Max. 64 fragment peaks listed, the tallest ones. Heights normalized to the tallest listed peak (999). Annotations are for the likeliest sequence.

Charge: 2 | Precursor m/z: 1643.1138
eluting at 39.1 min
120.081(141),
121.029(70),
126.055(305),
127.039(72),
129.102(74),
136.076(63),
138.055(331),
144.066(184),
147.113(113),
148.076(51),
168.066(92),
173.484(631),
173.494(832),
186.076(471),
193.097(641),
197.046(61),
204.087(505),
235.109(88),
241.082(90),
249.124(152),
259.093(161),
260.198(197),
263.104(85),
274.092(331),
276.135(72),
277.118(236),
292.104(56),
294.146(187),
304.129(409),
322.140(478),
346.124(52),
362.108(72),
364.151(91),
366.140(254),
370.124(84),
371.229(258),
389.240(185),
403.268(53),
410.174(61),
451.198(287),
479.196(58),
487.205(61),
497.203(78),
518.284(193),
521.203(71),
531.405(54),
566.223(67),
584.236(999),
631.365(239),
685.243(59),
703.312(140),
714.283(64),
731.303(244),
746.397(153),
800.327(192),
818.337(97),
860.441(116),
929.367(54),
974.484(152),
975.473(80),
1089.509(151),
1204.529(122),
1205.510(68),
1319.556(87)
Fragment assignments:
147.113: y1
260.198: y2
389.240: y3
518.284: y4
631.365: y5
746.397: y6
860.441: y7
974.484: y8
1089.509: y9
1204.529: y10
1319.556: y11
322.140: b2
584.236: b4
731.303: b5
818.337: b6
129.102: y1-H2O
371.229: y3-H2O
304.129: b2-H2O
451.198: b3-H2O
566.223: b4-H2O
800.327: b6-H2O
929.367: b7-H2O
193.097: a1
294.146: a2
703.312: a5
235.109: internal-FS
241.082: internal-EE-H2O
249.124: internal-TF
259.093: internal-EE
263.104: internal-FD
346.124: internal-SEE
364.151: internal-TFD
410.174: internal-FDF
487.205: internal-DLEE
497.203: internal-FDFS
120.081: immonium F
136.076: immonium Y
Top candidate: (+57.02)-YTFDFSEEEDDDADDDDDDNNDLEELK - more likely than not, 70%

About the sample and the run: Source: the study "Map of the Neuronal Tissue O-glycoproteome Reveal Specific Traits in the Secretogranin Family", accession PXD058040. The biological source of the sample is Homo sapiens. Sample conditions: strain: SH-SY5Y; material: conditioned culture medium (secretome); genotype: wild type; medium: serum-free RPMI. Proteins were cut into peptides with trypsin. Mass spectrometer Orbitrap Fusion, fragmentation HCD.